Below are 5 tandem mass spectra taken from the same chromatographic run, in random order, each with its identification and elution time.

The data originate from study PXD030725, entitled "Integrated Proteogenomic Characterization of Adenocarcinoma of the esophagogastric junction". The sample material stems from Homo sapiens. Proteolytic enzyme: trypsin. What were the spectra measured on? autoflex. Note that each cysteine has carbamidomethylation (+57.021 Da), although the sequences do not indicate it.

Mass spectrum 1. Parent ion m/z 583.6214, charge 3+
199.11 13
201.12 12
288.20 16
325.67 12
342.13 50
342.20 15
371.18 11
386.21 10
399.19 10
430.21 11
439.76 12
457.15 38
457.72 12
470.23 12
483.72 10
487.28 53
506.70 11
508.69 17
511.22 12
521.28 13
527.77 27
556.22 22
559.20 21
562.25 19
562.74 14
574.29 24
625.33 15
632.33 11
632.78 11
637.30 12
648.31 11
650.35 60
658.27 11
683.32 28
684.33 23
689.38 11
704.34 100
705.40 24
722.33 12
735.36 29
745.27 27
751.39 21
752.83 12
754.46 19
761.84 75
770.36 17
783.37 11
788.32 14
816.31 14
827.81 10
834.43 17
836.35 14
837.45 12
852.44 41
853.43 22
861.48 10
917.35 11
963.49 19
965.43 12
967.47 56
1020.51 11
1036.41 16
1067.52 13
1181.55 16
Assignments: y4 = 487.28; y5 +Y = 650.35; y5^2+ = 325.67; y6 +T = 751.39; y7 +T = 852.44; y8 +D = 967.47; y10 +DV = 1181.55; y12^2+ +PE = 704.34; y13^2+ +D = 761.84; b3 +LLD = 342.20; b6 +PED = 683.32; y5-H2O = 632.33; y7-H2O = 834.43; y13-H2O^2+ = 752.83; int(DPE) = 342.13; int(DPED) = 457.15; int(PEDVD) = 556.22
Sequences that fit:
#1 LLDPEDVDTTYPDKK [near certain]
Recorded at 35.4 min

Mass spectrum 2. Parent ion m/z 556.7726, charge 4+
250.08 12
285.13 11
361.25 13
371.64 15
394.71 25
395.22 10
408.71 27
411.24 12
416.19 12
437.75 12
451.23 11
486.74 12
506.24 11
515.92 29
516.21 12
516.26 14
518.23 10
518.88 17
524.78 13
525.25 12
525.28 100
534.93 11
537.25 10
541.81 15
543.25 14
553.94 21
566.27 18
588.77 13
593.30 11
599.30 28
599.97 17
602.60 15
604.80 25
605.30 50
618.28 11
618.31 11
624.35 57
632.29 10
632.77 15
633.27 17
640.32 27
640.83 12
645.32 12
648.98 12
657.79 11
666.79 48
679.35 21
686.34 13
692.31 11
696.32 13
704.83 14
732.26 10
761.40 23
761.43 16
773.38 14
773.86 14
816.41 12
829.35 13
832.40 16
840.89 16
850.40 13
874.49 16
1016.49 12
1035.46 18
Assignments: y3 +HVR = 411.24; y4 +N = 525.28; y5 +V = 624.35; y6 +H = 761.43; y7 +I = 874.49; y7^2+ = 437.75; y9^2+ +SS = 524.78; y10^2+ +C = 604.80; y11^2+ +A = 640.32; y12^2+ +E = 704.83; y13^2+ +H = 773.38; y13^3+ = 515.92; y15^3+ +HI = 599.30; b5 = 566.27; b6 +I = 679.35; b7 +H = 816.41; b7^2+ = 408.71; b9 +EA = 1016.49; b10^2+ +C = 588.77; b11^2+ +S = 632.29; b15^2+ = 850.40; y9-NH3^2+ = 516.26; y12-NH3^2+ = 696.32; b12-H2O^2+ = 666.79; int(FH) = 285.13
Sequences that fit:
#1 (pyro)-QGIFHIHEACSSIHVNHVR [near certain]
Recorded at 34.8 min

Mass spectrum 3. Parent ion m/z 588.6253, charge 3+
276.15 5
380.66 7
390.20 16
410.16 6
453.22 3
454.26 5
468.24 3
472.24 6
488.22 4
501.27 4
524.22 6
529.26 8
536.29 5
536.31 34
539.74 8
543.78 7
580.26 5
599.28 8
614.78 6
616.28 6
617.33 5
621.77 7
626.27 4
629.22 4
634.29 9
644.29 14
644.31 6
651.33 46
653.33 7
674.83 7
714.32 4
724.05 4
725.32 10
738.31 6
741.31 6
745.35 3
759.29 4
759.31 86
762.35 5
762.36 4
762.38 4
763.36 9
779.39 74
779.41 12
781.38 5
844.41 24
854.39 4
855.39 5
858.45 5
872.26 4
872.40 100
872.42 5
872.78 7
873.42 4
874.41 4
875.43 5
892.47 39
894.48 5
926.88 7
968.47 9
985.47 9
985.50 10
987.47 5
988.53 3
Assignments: y2 +EK = 276.15; y4 +FI = 536.31; y5 +D = 651.33; y6 +Q = 779.39; y6^2+ = 390.20; y7 +L = 892.47; b4 = 472.24; b5 +G = 529.26; b6 +D = 644.29; b7 +D = 759.31; b8 +L = 872.40; b9 +L = 985.50; b11^2+ +QD = 614.78; y5-NH3 = 634.29; y6-NH3 = 762.36; y7-NH3 = 875.43; y8-NH3 = 988.53; b6-H2O = 626.27; b7-H2O = 741.31; b8-H2O = 854.39; b8-NH3 = 855.39; b9-NH3 = 968.47; a5 = 501.27
Sequences that fit:
#1 KDDLGDDLLQDFIEK [near certain]
Recorded at 76.1 min

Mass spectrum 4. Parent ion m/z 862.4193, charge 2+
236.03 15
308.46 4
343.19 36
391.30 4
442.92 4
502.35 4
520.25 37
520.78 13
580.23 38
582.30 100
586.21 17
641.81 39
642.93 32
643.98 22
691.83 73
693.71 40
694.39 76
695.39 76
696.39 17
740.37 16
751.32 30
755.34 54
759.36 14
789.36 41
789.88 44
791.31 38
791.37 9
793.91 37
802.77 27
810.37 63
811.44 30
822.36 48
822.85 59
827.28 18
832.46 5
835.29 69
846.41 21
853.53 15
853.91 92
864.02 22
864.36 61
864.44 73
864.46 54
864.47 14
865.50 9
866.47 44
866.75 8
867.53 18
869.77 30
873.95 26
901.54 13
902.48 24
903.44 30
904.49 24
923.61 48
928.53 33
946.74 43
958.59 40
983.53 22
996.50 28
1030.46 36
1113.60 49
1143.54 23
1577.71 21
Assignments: y4 = 520.25; y6 +AC = 751.32; y7 +A = 822.36; y9 +HA = 1030.46; y10 +I = 1143.54; b3 +KVD = 343.19; b6 +THI = 694.39; b8 +HA = 902.48; b14 = 1577.71; b14^2+ = 789.36; prec-NH3^2+ = 853.91
Sequences that fit:
#1 KVDTHIHAAACMNQK [near certain]
Recorded at 9.0 min

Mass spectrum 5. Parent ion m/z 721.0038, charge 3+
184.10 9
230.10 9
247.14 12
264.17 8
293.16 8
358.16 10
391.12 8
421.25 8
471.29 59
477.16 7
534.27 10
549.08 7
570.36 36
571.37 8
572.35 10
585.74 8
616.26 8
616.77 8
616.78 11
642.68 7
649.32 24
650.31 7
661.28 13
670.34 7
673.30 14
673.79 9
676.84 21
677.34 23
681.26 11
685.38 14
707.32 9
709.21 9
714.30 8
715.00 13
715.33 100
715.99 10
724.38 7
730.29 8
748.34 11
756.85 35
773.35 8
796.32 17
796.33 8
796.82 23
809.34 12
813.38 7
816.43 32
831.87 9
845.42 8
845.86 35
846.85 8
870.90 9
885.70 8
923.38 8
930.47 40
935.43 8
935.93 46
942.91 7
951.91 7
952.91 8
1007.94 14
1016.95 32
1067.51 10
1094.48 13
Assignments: y4 = 471.29; y5 +V = 570.36; y6 +D = 685.38; y7 +M = 816.43; y8 +N = 930.47; y9^2+ +H = 534.27; y12^2+ +PST = 676.84; y13^2+ +C = 756.85; y14^2+ +I = 813.38; y15^2+ +D = 870.90; y16^2+ +E = 935.43; y17^2+ +Y = 1016.95; b5 = 649.32; b6 +C = 809.34; b9 +PST = 1094.48; b10^2+ +H = 616.26; b11^2+ +N = 673.30; b13^2+ +MD = 796.33; b14^2+ +V = 845.86; b17^2+ +PNI = 1007.94; y13-NH3^2+ = 748.34; b12-NH3^2+ = 730.29; b16-NH3^2+ = 942.91; prec-H2O^3+ = 715.00; prec-NH3^3+ = 715.33; b10^2+ iso1 = 616.77; y12^2+ iso1 = 677.34
Sequences that fit:
#1 KYEDICPSTHNMDVPNIK [near certain]
Recorded at 33.9 min